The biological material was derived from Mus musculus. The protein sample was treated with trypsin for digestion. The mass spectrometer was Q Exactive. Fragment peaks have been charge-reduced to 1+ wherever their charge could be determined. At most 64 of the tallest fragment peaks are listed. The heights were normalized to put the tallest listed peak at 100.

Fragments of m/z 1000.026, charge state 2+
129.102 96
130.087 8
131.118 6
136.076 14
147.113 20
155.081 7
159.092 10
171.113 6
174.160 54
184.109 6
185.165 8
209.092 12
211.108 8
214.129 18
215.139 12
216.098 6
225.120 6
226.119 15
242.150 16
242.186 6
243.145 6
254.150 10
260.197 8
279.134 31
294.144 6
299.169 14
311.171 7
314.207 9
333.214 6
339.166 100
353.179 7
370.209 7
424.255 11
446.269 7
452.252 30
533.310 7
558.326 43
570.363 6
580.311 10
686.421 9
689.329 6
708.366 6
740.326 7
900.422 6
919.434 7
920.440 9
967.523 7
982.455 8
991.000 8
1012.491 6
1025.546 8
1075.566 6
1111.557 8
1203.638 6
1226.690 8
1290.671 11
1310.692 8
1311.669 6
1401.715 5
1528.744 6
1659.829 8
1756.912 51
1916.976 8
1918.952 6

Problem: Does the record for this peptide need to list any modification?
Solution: No, none to report.

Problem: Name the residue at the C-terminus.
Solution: It is lysine (K).

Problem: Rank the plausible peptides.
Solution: NKPGVYTKVCNYVSWIK
Probability: 0.99

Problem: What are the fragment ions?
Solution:
y1-18: 129.10
y15: 1756.91
y1: 147.11
b2-17: 226.12
Imm-Y: 136.08
Imm-W: 159.09
y1-17: 130.09
y9: 1111.56
y2: 260.20
y4: 533.31
y3: 446.27
b2: 243.15
y2-18: 242.19
y8: 1012.49

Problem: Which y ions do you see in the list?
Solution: y1, y2, y3, y4, y8, y9 and y15.

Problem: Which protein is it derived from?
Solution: Serine protease 1 (PRSS1, P00760, Bos taurus), residues 224 to 240.

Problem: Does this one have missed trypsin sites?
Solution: No cut occurred after K8, so the count is 1.

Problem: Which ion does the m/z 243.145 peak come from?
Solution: m/z 243.145, ion b2, the first 2 residues (NK), charge 1+.